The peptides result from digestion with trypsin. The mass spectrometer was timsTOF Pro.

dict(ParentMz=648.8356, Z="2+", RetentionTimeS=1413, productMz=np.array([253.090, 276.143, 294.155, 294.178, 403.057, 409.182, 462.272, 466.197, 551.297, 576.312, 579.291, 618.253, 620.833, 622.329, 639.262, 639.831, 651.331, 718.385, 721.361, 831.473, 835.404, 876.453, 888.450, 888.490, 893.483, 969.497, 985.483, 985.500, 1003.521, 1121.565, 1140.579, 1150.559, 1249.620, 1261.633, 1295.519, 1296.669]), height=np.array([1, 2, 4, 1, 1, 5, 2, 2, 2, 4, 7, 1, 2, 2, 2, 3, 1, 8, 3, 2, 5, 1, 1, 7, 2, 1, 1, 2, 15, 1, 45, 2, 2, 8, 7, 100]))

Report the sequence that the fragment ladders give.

The uncharged mass of the precursor at m/z 648.8356 (2+) is 1295.657 Da.

y series from the C-terminal end, starting value H2O + H+ (19.018):
y2 294.178: +275.160 = a gap that could be F + K
y4 462.272: +168.094 = a gap that could be A + P
y? 576.312: +114.040 = tentatively N, or G + G
y? 718.385: +142.073 = tentatively A + A
y? 831.473: +113.088 = L/I
y? 888.490: +57.017 = G
y? 1003.521: +115.031 = D
y? 1140.579: +137.058 = H
Remaining mass between the last y ion and MH+: 156.08 = a gap that could be R, or G + V

b series, N-terminal residue first, counted from a proton (1.007):
b? 294.155: +293.148 = a gap that could be H + R
b? 409.182: +115.027 = D
b? 466.197: +57.015 = G
b? 579.291: +113.094 = L/I
b? 721.361: +142.070 = tentatively A + A
b? 835.404: +114.043 = tentatively N, or G + G
b? 1150.559: +315.155 = a stretch of undetermined residues
Subtract the last b ion from the whole peptide (MH+, less water): 128.09 = K

Between the cleavages of b 1150.559 and y 294.178, by the precursor mass: 147.07 = F

Combined: (156.08 Da)HDGL(142.070 Da)(114.043 Da)(168.094 Da)FK. These steps give only the mass of each gap. Mass does not tell L from I, so L stands for either.

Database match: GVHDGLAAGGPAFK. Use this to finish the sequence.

- GV: calculated 156.090, observed 156.08
- AA: calculated 142.074, observed 142.070
- GG: calculated 114.043, observed 114.043
- PA: calculated 168.090, observed 168.094
Whole peptide: calculated 1295.662 Da, measured 1295.657.

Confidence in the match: high
Fragment annotation:
int HD 253.09
b3-H2O 276.14
b3 294.16
y2 294.18
b4 409.18
y4 462.27
b5 466.20
y6 576.31
b6 579.29
parent-H2O^2 639.83
y8 718.39
b8 721.36
y9 831.47
b10 835.40
y10 888.49
b12-H2O 985.48
y11-H2O 985.50
y11 1003.52
y12 1140.58
b13 1150.56
parent 1296.67